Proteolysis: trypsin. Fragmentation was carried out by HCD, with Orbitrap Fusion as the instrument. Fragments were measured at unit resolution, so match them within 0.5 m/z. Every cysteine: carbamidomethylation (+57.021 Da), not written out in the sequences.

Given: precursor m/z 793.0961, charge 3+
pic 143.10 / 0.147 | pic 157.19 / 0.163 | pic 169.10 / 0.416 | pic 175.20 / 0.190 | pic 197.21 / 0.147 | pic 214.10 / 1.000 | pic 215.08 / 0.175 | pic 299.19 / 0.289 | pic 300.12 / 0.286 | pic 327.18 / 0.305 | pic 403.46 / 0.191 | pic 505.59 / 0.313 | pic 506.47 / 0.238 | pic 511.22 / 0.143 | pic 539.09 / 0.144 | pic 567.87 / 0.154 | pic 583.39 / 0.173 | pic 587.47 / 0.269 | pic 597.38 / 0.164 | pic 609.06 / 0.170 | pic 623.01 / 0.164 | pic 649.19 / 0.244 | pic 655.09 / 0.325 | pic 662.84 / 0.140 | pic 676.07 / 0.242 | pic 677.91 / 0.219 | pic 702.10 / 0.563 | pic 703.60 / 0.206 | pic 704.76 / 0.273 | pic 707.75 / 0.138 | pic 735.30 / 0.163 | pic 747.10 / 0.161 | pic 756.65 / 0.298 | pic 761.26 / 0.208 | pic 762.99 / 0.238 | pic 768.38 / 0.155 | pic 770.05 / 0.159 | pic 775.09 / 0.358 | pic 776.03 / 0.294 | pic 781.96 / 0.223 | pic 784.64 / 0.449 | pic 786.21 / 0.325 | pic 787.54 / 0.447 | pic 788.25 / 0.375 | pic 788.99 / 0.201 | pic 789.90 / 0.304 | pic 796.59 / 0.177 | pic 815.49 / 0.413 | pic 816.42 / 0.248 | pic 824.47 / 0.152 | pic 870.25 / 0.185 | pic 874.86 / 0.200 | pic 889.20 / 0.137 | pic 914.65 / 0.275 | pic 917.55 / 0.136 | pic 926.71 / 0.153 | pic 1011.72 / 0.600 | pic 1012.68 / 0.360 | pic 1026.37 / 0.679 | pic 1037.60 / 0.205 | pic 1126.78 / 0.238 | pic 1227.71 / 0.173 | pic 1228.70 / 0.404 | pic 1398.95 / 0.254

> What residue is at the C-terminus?
R, arginine.

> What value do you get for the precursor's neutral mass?
2376.266 Da, the result of (m/z minus 1.00728) times 3.

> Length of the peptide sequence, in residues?
The peptide has 24 residues.

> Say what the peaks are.
214.10 (b3), 1026.37 (y20++), 1011.72 (y9), 702.10 (y6), 787.54 (prec-H2O+++), 815.49 (y7), 1012.68 (y9 iso1), 327.18 (b4), 299.19 (a4), 914.65 (y8), 587.47 (y5), 816.42 (y7 iso1), 1126.78 (y10), 781.96 (b17++), 1037.60 (b12), 403.46 (y3), 175.20 (y1), 796.59 (b9), 1227.71 (y11), 735.30 (y14++), 157.19 (y1-H2O), 768.38 (a9), 143.10 (b2)

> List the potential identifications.
AAAIPGSNNLAGITDPVIDALLDR [99%]

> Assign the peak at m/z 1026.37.
At m/z 1026.37 the ion is y20++, which denotes the last 20 residues (PGSNNLAGITDPVIDALLDR), charge 2+.

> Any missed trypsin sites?
No missed cleavages.